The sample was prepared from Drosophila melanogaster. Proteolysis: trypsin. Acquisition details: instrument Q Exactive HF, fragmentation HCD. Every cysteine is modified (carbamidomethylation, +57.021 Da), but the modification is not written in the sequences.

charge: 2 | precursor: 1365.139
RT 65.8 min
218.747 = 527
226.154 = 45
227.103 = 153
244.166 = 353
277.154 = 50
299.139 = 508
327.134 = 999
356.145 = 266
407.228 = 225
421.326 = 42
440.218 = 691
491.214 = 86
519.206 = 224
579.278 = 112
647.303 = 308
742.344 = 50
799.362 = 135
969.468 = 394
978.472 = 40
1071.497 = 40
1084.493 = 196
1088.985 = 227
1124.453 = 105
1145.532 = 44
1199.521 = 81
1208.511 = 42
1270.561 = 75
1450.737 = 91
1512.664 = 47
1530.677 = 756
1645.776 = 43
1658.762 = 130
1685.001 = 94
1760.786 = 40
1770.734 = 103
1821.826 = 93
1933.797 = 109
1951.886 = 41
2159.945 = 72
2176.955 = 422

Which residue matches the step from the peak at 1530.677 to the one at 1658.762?
They sit 128.085 apart, and that matches lysine (K) (residue mass 128.095).

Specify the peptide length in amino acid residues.
Residue count: 23.

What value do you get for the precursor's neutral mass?
Neutral mass = 2 × (m/z − 1.00728) = 2728.263 Da.

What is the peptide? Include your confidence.
YYLLPEEYKPYADDGLGYGDYPK
Probability correct: 99%

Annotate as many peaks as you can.
244.166 → y2
407.228 → y3
579.278 → y5
742.344 → y6
799.362 → y7
969.468 → y9
1084.493 → y10
1199.521 → y11
1270.561 → y12
1530.677 → y14
1658.762 → y15
1821.826 → y16
2176.955 → y19
1088.985 → y19++
1145.532 → y20++
327.134 → b2
440.218 → b3
1071.497 → b8
1645.776 → b13
1760.786 → b14
226.154 → y2-H2O
1512.664 → y14-H2O
2159.945 → y19-NH3
299.139 → a2
227.103 → int PE
277.154 → int YL
356.145 → int PEE
519.206 → int PEEY
647.303 → int PEEYK

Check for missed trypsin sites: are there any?
No missed cleavages.

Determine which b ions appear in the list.
b2, b3, b8, b13 and b14.

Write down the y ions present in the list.
y2, y3, y5, y6, y7, y9, y10, y11, y12, y14, y15, y16, y19 and y20.